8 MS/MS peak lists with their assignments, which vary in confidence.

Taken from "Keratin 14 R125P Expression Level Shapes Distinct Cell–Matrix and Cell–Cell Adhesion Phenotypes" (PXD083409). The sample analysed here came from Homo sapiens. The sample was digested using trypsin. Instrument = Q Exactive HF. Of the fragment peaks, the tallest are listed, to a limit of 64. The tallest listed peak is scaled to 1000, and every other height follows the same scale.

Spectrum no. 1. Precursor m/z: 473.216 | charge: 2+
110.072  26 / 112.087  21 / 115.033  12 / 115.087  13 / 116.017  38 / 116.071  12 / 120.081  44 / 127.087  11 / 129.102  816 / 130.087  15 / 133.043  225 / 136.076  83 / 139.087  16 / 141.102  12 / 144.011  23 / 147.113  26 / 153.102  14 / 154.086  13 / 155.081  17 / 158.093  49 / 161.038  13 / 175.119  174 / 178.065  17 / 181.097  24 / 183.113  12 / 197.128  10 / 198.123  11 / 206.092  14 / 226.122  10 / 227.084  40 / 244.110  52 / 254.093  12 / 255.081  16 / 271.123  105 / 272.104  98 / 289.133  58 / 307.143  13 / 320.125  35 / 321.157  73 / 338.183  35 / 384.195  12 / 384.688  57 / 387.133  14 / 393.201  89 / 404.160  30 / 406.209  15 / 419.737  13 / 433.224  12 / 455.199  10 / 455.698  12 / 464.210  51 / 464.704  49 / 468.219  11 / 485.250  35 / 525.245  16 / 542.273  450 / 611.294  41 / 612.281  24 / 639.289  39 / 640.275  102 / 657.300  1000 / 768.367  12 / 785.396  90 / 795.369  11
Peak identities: 175.119 (y1+ +R), 338.183 (y2+ +Y), 485.250 (y3+ +F), 542.273 (y4+ +G), 657.300 (y5+ +N[Deamidated]), 785.396 (y6+ +K), 393.201 (y6++), 289.133 (b2+ +C[Carbamidomethyl]K), 404.160 (b3+ +N[Deamidated]), 158.093 (y1-NH3+), 321.157 (y2-NH3+), 468.219 (y3-NH3+), 525.245 (y4-NH3+), 640.275 (y5-NH3+), 768.367 (y6-NH3+), 384.688 (y6-NH3++), 271.123 (b2-H2O+), 272.104 (b2-NH3+), 387.133 (b3-NH3+), 133.043 (a1+), 464.210 (p-H2O++), 464.704 (p-NH3++), 320.125 (internal-N[Deamidated]GF), 112.087 (immonium R-NH3), 120.081 (immonium F), 136.076 (immonium Y)
Sequence: C[Carbamidomethyl]KN[Deamidated]GFYR
Confidence: almost certain, 99%
Taxon: Homo sapiens | Residues whose order the peaks leave open: none

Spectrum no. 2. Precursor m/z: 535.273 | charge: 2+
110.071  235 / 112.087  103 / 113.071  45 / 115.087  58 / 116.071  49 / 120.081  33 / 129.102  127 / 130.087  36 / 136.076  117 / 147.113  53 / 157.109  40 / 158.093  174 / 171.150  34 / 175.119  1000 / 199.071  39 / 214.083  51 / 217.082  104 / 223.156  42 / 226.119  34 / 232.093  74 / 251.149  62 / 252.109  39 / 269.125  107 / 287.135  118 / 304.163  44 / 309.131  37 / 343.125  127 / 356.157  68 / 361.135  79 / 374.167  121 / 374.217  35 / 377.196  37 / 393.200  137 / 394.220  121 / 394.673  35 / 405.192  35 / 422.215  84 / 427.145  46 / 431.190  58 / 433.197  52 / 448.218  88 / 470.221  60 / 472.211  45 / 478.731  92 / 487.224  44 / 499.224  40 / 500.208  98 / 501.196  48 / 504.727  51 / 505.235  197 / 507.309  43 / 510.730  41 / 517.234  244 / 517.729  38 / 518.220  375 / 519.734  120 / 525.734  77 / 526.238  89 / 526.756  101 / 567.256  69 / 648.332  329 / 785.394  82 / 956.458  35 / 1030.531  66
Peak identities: 175.119 (y1+ +R), 304.163 (y2+ +E), 448.218 (y4+ +GS), 648.332 (y6+ +LS), 785.394 (y7+ +H), 393.200 (y7++), 956.458 (y9+ +GN), 478.731 (y9++), 422.215 (b4+), 157.109 (y1-H2O+), 158.093 (y1-NH3+), 287.135 (y2-NH3+), 374.167 (y3-NH3+), 431.190 (y4-NH3+), 517.234 (y5-H2O+), 518.220 (y5-NH3+), 470.221 (y9-NH3++), 405.192 (b4-NH3+), 394.220 (a4+), 526.756 (p-NH3++), 199.071 (internal-SE-H2O), 214.083 (internal-SGS-H2O), 217.082 (internal-SE), 223.156 (internal-HL-CO), 232.093 (internal-SGS), 251.149 (internal-HL), 252.109 (internal-NH), 309.131 (internal-GNH), 361.135 (internal-SGSE), 110.071 (immonium H), 112.087 (immonium R-NH3)
Sequence: LGNHLSGSER
Confidence: almost certain, 99%
Taxon: Homo sapiens | Residues whose order the peaks leave open: G2-N3, L5-S6, G7-S8

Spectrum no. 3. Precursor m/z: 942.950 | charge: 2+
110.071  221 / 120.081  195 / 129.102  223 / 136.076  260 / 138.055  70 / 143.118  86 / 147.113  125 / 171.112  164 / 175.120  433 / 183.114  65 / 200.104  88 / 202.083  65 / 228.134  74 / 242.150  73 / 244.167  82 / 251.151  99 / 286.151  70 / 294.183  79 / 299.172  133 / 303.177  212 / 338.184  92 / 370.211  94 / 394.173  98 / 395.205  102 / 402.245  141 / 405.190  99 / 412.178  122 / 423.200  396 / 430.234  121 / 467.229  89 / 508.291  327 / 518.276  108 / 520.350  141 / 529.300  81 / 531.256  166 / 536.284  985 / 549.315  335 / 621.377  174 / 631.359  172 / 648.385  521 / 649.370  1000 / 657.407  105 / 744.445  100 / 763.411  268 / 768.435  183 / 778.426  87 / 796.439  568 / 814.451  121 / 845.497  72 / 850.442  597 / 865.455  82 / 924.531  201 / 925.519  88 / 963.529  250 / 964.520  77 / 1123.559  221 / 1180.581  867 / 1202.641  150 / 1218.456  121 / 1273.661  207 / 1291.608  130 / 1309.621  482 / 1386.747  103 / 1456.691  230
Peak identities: 175.120 (y1+ +R), 303.177 (y2+ +Q), 402.245 (y3+ +V), 549.315 (y4+ +F), 648.385 (y5+ +V), 763.411 (y6+ +N[Deamidated]), 850.442 (y7+ +S), 963.529 (y8+ +I), 1123.559 (y9+ +C[Carbamidomethyl]), 1180.581 (y10+ +G), 1309.621 (y11+ +E), 1456.691 (y12+ +F), 171.112 (b2+ +LG), 228.134 (b3+ +G), 286.151 (y2-NH3+), 631.359 (y5-NH3+), 1291.608 (y11-H2O+), 143.118 (a2+), 202.083 (internal-SN), 120.081 (immonium F)
Sequence: LGGSNFEGC[Carbamidomethyl]ISN[Deamidated]VFVQR
Confidence: almost certain, 99%
Taxon: Homo sapiens | Residues whose order the peaks leave open: L1-G2, S4-N5

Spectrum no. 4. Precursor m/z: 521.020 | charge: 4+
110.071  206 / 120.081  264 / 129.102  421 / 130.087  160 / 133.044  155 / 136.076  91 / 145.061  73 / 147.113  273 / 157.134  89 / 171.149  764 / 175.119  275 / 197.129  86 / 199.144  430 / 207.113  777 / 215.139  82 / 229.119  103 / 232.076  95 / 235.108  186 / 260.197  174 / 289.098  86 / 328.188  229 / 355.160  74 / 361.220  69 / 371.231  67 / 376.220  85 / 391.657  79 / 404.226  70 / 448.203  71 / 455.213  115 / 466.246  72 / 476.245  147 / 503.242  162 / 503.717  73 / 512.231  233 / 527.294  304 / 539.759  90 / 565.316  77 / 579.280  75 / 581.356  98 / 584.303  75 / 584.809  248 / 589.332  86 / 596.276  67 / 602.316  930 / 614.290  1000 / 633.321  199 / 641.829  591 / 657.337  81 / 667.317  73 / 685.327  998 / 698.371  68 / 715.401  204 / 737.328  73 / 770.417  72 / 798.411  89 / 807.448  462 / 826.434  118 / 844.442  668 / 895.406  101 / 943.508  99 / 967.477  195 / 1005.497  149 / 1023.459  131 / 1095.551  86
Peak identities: 147.113 (y1+ +K), 260.197 (y2+ +I), 527.294 (y9++), 584.809 (y10++ +N[Deamidated]), 641.829 (y11++ +N), 698.371 (y12++ +I), 614.290 (b6+), 685.327 (b7+ +A), 798.411 (b8+ +I), 967.477 (b18++), 129.102 (y1-H2O+), 130.087 (y1-NH3+), 371.231 (y3-NH3+), 633.321 (y11-NH3++), 596.276 (b6-H2O+), 667.317 (b7-H2O+), 770.417 (a8+), 110.071 (immonium H)
Sequence: ERGVGDAINN[Deamidated]GRDHSIQIK selected as M+1
Confidence: highly likely, 90%
Taxon: Homo sapiens | Residues whose order the peaks leave open: E1-D6, G11-Q17

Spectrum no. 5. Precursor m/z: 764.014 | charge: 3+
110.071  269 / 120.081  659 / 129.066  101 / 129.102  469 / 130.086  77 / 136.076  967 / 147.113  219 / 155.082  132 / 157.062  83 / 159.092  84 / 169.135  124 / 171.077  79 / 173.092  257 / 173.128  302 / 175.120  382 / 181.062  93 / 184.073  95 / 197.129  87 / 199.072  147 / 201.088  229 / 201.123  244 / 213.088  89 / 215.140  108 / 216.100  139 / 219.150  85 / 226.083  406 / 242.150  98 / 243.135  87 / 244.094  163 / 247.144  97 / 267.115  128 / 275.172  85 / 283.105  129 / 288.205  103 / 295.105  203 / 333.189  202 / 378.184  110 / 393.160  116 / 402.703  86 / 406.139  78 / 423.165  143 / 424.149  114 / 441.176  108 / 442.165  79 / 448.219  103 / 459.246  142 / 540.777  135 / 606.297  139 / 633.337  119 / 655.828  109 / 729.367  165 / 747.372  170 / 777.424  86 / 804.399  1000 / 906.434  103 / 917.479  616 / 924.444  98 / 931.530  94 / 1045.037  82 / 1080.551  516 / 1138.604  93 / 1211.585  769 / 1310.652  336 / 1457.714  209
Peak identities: 175.120 (y1+ +R), 333.189 (y3+ +AS), 448.219 (y4+ +D), 633.337 (y5+ +K[Carbamidomethyl]), 747.372 (y6+ +N), 804.399 (y7+ +G), 402.703 (y7++), 917.479 (y8+ +L), 459.246 (y8++), 1080.551 (y9+ +Y), 540.777 (y9++), 1211.585 (y10+ +M), 606.297 (y10++), 1310.652 (y11+ +V), 655.828 (y11++), 1457.714 (y12+ +F), 729.367 (y12++), 244.094 (b2+ +EN), 226.083 (b2-H2O+), 283.105 (b3-H2O+), 441.176 (b5-H2O+), 216.100 (a2+), 219.150 (internal-FV-CO), 247.144 (internal-FV), 378.184 (internal-MFV), 393.160 (internal-NMF), 120.081 (immonium F), 136.076 (immonium Y)
Sequence: ENGGTENMFVMYLGNK[Carbamidomethyl]DASR
Confidence: highly likely, 90%
Taxon: Homo sapiens | Residues whose order the peaks leave open: E1-N2, G3-M8, A18-S19

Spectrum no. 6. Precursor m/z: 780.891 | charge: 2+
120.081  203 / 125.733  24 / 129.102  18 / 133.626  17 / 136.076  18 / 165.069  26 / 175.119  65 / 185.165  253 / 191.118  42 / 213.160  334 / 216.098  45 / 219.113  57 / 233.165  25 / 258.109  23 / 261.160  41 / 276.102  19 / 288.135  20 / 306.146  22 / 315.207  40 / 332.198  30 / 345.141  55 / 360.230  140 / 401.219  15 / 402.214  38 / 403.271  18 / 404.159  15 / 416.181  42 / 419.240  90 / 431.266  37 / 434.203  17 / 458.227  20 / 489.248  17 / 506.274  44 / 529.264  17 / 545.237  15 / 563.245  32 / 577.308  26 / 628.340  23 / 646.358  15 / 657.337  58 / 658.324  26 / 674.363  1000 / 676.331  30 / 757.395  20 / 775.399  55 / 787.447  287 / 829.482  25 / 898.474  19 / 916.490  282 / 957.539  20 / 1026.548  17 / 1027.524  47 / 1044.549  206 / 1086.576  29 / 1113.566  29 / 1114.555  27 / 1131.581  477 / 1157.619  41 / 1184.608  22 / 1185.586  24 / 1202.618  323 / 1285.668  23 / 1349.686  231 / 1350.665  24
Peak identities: 175.119 (y1+ +R), 829.482 (y7+), 957.539 (y8+ +Q), 1086.576 (y9+ +E), 1157.619 (y10+ +A), 1285.668 (y11+ +Q), 276.102 (b2+ +M[Oxidation]Q), 404.159 (b3+ +Q), 628.340 (y5-NH3+)
Sequence: M[Oxidation]QQAEQALQ[Deamidated]DILR
Confidence: about even, 50%

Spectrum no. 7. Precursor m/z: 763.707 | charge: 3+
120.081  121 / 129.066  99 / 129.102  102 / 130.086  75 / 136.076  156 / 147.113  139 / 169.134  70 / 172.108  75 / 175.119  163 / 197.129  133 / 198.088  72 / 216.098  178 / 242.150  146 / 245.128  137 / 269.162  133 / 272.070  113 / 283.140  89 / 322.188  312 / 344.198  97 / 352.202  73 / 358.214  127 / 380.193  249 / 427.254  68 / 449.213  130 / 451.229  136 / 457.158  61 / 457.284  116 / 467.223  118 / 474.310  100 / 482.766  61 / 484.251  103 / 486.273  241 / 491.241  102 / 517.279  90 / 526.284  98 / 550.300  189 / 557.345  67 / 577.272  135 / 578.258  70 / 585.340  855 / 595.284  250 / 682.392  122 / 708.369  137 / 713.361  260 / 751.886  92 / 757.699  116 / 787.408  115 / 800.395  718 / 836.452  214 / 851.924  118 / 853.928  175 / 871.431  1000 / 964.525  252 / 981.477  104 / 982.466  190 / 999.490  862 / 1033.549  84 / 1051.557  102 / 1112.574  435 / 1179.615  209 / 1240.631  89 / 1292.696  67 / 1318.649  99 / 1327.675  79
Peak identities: 147.113 (y1+ +K), 1318.649 (y12+), 751.886 (y14++ +AI), 787.408 (y15++ +A), 851.924 (y16++ +Q[Deamidated]), 129.102 (y1-H2O+), 130.086 (y1-NH3+), 272.070 (b2-NH3+), 457.158 (b4-NH3+), 757.699 (p-H2O+++)
Sequence: QC[Carbamidomethyl]ANLQ[Deamidated]AAIADAEQRGEMALK
Confidence: more likely than not, 70%
Competing matches: QC[Carbamidomethyl]AN[Deamidated]LQAAIADAEQRGEMALK (less likely, 10%); QC[Carbamidomethyl]ANLQAAIADAEQRGEMALK selected as M+1 (less likely, 5%)

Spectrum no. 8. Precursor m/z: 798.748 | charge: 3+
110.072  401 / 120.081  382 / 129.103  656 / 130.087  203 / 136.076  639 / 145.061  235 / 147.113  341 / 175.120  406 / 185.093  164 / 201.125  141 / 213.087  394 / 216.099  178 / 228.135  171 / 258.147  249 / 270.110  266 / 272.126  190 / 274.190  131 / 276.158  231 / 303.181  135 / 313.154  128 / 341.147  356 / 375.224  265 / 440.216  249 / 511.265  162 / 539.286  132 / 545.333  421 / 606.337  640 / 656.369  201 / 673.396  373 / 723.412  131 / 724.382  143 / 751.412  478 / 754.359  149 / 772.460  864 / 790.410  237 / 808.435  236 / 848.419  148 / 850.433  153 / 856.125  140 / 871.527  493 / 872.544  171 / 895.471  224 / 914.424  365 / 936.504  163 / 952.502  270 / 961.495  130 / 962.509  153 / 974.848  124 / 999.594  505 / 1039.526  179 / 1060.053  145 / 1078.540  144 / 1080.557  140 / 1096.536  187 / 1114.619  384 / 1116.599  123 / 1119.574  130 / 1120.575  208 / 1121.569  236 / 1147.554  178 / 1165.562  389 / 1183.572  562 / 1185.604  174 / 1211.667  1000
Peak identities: 147.113 (y1+ +K), 276.158 (y2+ +E), 375.224 (y3+ +V), 545.333 (y5+ +GL), 673.396 (y6+ +Q), 772.460 (y7+ +V), 871.527 (y8+ +V), 999.594 (y10+ +GA), 1114.619 (y11+ +D), 1211.667 (y12+ +P), 606.337 (y12++), 751.412 (b7+), 808.435 (b8+ +G), 895.471 (b9+ +S), 952.502 (b10+ +G), 1039.526 (b11+ +S), 1096.536 (b12+ +G), 1183.572 (b13+ +S), 1060.053 (b23++), 129.103 (y1-H2O+), 130.087 (y1-NH3+), 258.147 (y2-H2O+), 656.369 (y6-NH3+), 790.410 (b8-H2O+), 511.265 (b11-H2O++), 1078.540 (b12-H2O+), 1165.562 (b13-H2O+), 145.061 (internal-GS), 185.093 (internal-SP), 213.087 (internal-PD), 228.135 (internal-VQ), 270.110 (internal-PDG), 341.147 (internal-PDGA), 440.216 (internal-PDGAV), 539.286 (internal-PDGAVV), 110.072 (immonium H)
Sequence: KALH[Oxidation]EGVGSGSGSPDGAVVQGLVEK
Confidence: about even, 60%